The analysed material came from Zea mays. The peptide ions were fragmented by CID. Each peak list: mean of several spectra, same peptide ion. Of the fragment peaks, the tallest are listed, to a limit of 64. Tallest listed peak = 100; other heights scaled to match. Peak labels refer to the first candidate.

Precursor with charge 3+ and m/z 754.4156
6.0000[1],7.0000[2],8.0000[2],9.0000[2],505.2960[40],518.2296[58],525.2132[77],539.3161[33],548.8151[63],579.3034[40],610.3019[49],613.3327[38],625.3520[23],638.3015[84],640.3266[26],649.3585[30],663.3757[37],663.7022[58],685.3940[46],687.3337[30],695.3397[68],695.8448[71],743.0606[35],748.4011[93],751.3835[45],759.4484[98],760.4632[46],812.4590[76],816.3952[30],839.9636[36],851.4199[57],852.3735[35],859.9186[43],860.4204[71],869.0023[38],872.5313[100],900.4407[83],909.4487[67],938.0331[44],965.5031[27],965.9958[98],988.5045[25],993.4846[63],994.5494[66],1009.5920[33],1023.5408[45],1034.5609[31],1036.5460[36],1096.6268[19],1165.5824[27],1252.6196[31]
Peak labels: 872.5313 -> y8, 965.9958 -> b17 2+, 759.4484 -> y7, 748.4011 -> prec-H2O 3+, 638.3015 -> b5, 900.4407 -> b16-H2O 2+, 525.2132 -> b4, 812.4590 -> y15 2+, 860.4204 -> b15 2+ isotope, 695.8448 -> b12 2+ isotope, 695.3397 -> b12 2+, 909.4487 -> b16 2+, 994.5494 -> y18 2+, 548.8151 -> y10 2+, 663.7022 -> y18 3+ isotope, 851.4199 -> b15-NH3 2+, 610.3019 -> a5, 760.4632 -> y7 isotope, 751.3835 -> b6, 859.9186 -> b15 2+, 505.2960 -> y9 2+, 869.0023 -> y16 2+, 613.3327 -> y11 2+, 663.3757 -> y18 3+, 1036.5460 -> b9, 1009.5920 -> y9, 1252.6196 -> b11, 816.3952 -> b14 2+, 1165.5824 -> b10, 965.5031 -> b8, 625.3520 -> y17 3+, 1096.6268 -> y10
Top hit: C(+57.02)LNHLLTLAESHIESVILAK (high, 99%)
Modified residues: carbamidomethylation on C1
Share of listed intensity explained: 75%